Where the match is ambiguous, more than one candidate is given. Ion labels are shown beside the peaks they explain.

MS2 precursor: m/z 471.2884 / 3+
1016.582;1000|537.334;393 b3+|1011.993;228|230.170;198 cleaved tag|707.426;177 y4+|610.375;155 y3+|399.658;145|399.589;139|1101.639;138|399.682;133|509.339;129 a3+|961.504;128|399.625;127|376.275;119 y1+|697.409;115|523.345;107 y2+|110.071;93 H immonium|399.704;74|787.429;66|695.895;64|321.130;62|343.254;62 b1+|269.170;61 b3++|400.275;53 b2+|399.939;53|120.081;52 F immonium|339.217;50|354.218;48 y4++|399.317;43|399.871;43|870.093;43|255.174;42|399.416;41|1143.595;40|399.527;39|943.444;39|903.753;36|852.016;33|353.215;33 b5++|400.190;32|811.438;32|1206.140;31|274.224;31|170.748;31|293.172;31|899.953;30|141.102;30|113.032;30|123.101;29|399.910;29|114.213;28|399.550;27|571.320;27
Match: [+229.1629]-IGHPAPSFK[+229.1629]
ID confidence: confident, 99%
Other candidates: none
Modifications: a TMT 6/10/11-plex tag on the N-terminus and a TMT 6/10/11-plex tag on K9
Mass error: +3.2 ppm
Matched intensity: 33%
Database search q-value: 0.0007

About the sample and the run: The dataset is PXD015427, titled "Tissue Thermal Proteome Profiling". The sample was taken from Rattus norvegicus. The enzyme used for digestion was trypsin. The spectra come from Q Exactive, and fragmentation was by HCD.